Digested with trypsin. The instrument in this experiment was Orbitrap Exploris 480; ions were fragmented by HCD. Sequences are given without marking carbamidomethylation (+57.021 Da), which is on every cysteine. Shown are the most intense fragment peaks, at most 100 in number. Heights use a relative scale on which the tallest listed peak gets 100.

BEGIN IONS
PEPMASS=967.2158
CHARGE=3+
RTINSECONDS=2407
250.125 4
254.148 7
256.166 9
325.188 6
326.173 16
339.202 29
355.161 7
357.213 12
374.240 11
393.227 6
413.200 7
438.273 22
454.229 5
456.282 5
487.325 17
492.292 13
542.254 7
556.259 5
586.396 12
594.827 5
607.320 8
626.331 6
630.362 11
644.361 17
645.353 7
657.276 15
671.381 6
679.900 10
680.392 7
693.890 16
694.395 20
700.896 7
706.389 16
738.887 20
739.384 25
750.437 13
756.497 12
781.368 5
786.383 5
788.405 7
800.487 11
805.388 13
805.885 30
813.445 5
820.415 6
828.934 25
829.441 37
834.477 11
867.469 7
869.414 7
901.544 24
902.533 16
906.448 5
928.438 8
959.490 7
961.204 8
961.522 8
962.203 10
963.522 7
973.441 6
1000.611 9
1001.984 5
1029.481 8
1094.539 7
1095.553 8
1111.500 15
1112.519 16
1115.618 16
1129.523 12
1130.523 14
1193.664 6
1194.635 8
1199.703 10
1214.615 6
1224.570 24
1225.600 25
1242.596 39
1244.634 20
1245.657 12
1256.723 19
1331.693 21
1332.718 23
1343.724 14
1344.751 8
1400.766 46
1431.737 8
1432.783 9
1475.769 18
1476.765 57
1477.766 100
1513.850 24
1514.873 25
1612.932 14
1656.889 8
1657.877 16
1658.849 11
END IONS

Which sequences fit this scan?
1) LAAHVDVKPEQVVLGSGSNELIELLIR: almost certain

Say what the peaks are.
256.166 b3; 393.227 b4; 492.292 b5; 594.827 b11^2; 607.320 b6; 644.361 b12^2; 693.890 b13^2; 694.395 b13^2 iso1; 700.896 y13^2; 706.389 b7; 750.437 b14^2; 756.497 y6; 813.445 b16-H2O^2; 834.477 b8; 961.204 precursor-H2O^3; 961.522 precursor-NH3^3; 1199.703 y10; 1256.723 y11; 1400.766 y13; 1513.850 y14; 1612.932 y15
Probable second peptide in the scan: IEGVDHEFTTIPEVSEDVTDVVLNLK (3+), giving 374.240 y3; 487.325 y4; 586.396 y5; 800.487 y7; 1000.611 y9; 1129.523 b10; 1242.596 b11